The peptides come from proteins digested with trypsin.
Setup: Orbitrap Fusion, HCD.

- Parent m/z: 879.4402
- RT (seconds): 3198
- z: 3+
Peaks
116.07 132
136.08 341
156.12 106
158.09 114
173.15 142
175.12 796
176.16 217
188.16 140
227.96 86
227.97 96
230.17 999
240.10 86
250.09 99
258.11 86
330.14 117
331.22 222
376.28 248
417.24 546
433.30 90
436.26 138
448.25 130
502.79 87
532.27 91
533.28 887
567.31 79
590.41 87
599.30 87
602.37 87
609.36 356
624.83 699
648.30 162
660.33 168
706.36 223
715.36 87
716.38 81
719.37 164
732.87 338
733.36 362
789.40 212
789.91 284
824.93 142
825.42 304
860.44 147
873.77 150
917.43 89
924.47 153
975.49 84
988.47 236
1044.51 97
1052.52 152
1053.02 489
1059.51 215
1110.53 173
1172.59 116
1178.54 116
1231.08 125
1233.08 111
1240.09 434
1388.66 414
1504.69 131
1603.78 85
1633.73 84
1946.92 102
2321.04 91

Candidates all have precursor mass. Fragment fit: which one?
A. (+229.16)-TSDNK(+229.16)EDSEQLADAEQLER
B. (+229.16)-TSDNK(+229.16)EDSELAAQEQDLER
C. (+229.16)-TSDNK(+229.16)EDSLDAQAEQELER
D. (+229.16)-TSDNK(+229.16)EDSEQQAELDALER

B.

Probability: 99%
Fragment annotation:
| m/z | ion |
|---|---|
| 158.09 | y1-NH3 |
| 175.12 | y1 |
| 230.17 | whole tag |
| 240.10 | internal-QE-H2O |
| 258.11 | internal-QE |
| 331.22 | b1 |
| 417.24 | y3 |
| 502.79 | b5++ |
| 532.27 | y4 |
| 533.28 | b3 |
| 567.31 | b6++ |
| 624.83 | b7++ |
| 660.33 | y5 |
| 716.38 | internal-DNK(+229.16)E |
| 732.87 | b9++ |
| 733.36 | b9++ iso1 |
| 789.40 | b10++ |
| 789.91 | b10++ iso1 |
| 824.93 | b11++ |
| 860.44 | b12++ |
| 873.77 | precursor-NH3+++ |
| 917.43 | y7 |
| 924.47 | b13++ |
| 988.47 | y8 |
| 1044.51 | b15-NH3++ |
| 1052.52 | y16++ |
| 1053.02 | b15++ |
| 1059.51 | y9 |
| 1110.53 | b16++ |
| 1172.59 | y10 |
| 1388.66 | y12 |